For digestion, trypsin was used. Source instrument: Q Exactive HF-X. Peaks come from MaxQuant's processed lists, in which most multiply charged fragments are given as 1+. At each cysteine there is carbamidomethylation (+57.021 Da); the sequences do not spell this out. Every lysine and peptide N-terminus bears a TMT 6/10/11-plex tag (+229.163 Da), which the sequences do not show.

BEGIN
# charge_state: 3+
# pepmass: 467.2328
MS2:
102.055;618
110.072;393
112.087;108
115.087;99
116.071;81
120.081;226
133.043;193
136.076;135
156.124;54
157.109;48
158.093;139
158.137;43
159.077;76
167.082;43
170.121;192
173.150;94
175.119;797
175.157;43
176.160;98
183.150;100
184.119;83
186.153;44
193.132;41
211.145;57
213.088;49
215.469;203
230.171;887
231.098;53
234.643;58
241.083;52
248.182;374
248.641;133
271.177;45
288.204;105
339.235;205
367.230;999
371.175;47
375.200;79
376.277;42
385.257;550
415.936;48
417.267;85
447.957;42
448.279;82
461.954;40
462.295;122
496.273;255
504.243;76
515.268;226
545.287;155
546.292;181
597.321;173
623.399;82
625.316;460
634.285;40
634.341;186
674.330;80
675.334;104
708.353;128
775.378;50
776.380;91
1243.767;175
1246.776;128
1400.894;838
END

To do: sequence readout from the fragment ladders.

The precursor, m/z 467.2328 with charge state 3+, has neutral mass 1398.677 Da.

From the C-terminus, the y series, with water plus one proton (19.018) as its origin:
y1 175.119: +156.101 = R
y2 288.204: +113.085 = L/I
y3 385.257: +97.053 = P
y4 545.287: +160.030 = C(+57.02)
y5 674.330: +129.043 = E
y6 775.378: +101.048 = T
The last y ion falls 624.31 short of MH+, which corresponds to residues left unassigned

b ions in order from the N-terminus, measured from a proton (1.007):
b1 367.230: +366.223 = H with the terminal +229.16
b2 496.273: +129.043 = E
b3 625.316: +129.043 = E

The peptide matched here is HEETECPLR; its mass is calculated as 1398.676 Da. The masses do not tell L from I, so that choice is not read from the ladders.

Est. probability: 0.99
Marked peaks: 102.055: E immonium; 110.072: H immonium; 112.087: R-NH3 immonium; 133.043: C(cam) immonium; 157.109: y1-H2O; 158.093: y1-NH3; 175.119: y1; 183.150: int(PL-CO); 184.119: b1^2; 193.132: y3^2; 211.145: int(PL); 213.088: int(ET-H2O); 230.171: cleaved tag; 231.098: int(ET); 248.641: b2^2; 271.177: y2-NH3; 288.204: y2; 339.235: a1; 367.230: b1; 371.175: int(CPL); 385.257: y3; 496.273: b2; 545.287: y4; 597.321: a3; 625.316: b3; 674.330: y5; 708.353: b4-H2O; 775.378: y6